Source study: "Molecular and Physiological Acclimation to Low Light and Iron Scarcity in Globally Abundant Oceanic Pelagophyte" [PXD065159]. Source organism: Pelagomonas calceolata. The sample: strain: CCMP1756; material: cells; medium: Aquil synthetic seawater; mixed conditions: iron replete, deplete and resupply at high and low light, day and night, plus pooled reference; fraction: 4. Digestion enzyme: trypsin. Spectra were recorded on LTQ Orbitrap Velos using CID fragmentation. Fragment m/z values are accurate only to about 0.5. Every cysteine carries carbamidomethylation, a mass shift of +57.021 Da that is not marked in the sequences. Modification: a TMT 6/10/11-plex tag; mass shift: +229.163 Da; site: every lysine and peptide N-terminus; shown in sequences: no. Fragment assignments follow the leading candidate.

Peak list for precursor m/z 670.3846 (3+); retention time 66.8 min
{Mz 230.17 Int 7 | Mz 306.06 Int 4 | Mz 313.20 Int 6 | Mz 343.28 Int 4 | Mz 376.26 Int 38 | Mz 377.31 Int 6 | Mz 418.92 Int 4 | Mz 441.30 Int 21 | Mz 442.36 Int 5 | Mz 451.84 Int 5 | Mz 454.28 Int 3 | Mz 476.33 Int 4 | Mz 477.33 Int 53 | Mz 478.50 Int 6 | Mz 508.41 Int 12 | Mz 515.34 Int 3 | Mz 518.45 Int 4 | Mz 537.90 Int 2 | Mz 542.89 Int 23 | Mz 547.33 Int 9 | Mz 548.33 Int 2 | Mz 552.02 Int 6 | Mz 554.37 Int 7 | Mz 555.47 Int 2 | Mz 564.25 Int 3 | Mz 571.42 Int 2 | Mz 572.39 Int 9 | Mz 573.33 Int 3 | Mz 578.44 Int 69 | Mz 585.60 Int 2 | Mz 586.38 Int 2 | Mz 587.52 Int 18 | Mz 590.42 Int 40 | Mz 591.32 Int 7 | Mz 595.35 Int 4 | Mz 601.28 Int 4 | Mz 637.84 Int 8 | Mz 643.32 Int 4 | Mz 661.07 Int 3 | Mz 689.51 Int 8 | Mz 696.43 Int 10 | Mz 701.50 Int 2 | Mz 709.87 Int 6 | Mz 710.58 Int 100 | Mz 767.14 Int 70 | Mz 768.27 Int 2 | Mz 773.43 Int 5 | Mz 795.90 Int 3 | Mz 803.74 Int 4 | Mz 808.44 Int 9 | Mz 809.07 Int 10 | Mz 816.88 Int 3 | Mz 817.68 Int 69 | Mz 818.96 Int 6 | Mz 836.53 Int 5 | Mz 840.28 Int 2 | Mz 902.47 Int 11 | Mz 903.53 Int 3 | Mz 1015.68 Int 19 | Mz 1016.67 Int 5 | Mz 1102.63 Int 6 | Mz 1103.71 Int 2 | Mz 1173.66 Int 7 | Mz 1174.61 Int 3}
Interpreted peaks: 376.26 y1, 477.33 y2, 590.42 y3, 689.51 y4, 836.53 y5, 454.28 y6(2+), 554.37 y8(2+), 476.33 b2, 547.33 b3, 773.43 b5, 902.47 b6, 1015.68 b7, 508.41 b7(2+), 1102.63 b8, 1173.66 b9, 587.52 b9(2+), 710.58 b11(2+), 767.14 b12(2+), 817.68 b13(2+), 572.39 y3-H2O, 542.89 b8-H2O(2+), 578.44 b9-H2O(2+), 808.44 b13-H2O(2+), 377.31 y1 iso1, 478.50 y2 iso1, 548.33 b3 iso1, 573.33 y3-H2O iso1, 591.32 y3 iso1, 903.53 b6 iso1, 1016.67 b7 iso1, 1103.71 b8 iso1, 1174.61 b9 iso1
Proposed sequence: VFAPEEISAM(ox)VLTK
Probability correct: 99%
Other contenders: -
Modified residues: oxidation on M10
Monoisotopic mass: 2008.1320 Da
Precursor mass error: -0.0 ppm
Intensity explained: 80%
Residues the ladder does not order: V1-F2, P4-E5